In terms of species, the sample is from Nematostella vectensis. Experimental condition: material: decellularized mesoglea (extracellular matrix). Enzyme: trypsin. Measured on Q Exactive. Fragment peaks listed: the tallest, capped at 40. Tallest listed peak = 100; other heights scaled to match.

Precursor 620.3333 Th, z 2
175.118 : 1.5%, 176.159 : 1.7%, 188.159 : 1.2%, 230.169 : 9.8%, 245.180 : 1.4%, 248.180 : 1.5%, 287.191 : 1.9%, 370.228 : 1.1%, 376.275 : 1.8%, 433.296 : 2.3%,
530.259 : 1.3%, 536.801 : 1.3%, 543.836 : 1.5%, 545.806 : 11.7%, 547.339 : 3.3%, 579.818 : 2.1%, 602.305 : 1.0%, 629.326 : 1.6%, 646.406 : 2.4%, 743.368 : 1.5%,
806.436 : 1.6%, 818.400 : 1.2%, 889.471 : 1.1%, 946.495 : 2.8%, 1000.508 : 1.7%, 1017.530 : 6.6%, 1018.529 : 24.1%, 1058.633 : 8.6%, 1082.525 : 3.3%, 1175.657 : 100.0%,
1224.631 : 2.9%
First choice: (+229.16)-GM(+15.99)C(+57.02)VNGK(+229.16) - 90%
Calculated monoisotopic mass: 1238.6517 Da
Mass error: +0.3 ppm
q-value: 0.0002
Protein's organism: Nematostella vectensis
Observed mass: 1238.652 Da
Residues whose order the peaks leave open: none
Ion assignments:
- 230.169: tag ion
- 547.339: y3
- 646.406: y4
- 433.296: y2
- 287.191: b1
- 376.275: y1
- 806.436: y5
- 629.326: b4-CH4SO
- 743.368: b5-CH4SO
- 530.259: b3-CH4SO
- 370.228: b2-CH4SO
- 889.471: y6-CH4SO